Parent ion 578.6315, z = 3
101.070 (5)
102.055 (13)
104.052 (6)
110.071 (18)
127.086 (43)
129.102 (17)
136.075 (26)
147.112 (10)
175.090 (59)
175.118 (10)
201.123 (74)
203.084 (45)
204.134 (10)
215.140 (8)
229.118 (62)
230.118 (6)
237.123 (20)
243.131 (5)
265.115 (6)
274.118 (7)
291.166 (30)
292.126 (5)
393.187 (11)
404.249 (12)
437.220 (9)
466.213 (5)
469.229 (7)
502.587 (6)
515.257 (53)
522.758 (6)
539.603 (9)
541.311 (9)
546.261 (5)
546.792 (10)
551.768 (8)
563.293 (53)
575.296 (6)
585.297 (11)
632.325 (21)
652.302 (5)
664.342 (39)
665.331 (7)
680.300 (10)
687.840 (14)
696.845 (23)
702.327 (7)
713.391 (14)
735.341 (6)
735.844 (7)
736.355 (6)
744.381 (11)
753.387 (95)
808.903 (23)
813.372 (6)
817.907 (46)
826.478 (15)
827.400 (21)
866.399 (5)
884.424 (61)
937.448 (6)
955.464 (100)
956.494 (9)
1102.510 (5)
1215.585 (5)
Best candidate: VELENGHEITAHISGK
Est. probability: 99%
Close rivals: none
Modified residues: none
Molecular formula: C74H120N22O26
Monoisotopic mass: 1732.8744 Da
Precursor error: -1.0 ppm
Share of listed intensity explained: 42%
Bonds covered: 12 of 15
Order not shown by the fragments: N5-G6, H7-E8, T10-A11
Assigned peaks: {"147.112": "y1", "204.134": "y2", "291.166": "y3", "404.249": "y4", "541.311": "y5", "713.391": "y7", "826.478": "y8", "546.792": "y10^2", "632.325": "y12^2", "696.845": "y13^2", "753.387": "y14^2", "817.907": "y15^2", "229.118": "b2", "129.102": "y1-H2O", "687.840": "y13-H2O^2", "744.381": "y14-H2O^2", "808.903": "y15-H2O^2", "201.123": "a2", "215.140": "internal-IT", "243.131": "internal-EL", "102.055": "imm. E", "110.071": "imm. H"}
Likely also present: AMAGYTPYQR, 2+, precursor 579.27. Ions: y1 175.118, b2 203.084, y4 563.293, y5 664.342, y6 827.400, y7 884.424, y8 955.464

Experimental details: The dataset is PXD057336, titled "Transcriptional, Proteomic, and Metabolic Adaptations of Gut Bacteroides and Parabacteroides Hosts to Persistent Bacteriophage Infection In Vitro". The study asks how gut Bacteroides and Parabacteroides hosts adapt to persistent phage infection (crAss-like and other phages), allowing phage and host to coexist. Four phage-host pairs were serially co-cultured with phage, or without phage as controls, for 5 days in FAB medium, with 4 biological replicates each. Cell pellets and culture supernatants were collected at mid-log phase on day 5 for proteomics. Protease used: trypsin. The measurements used Orbitrap Exploris 480 as the mass spectrometer and HCD for fragmentation.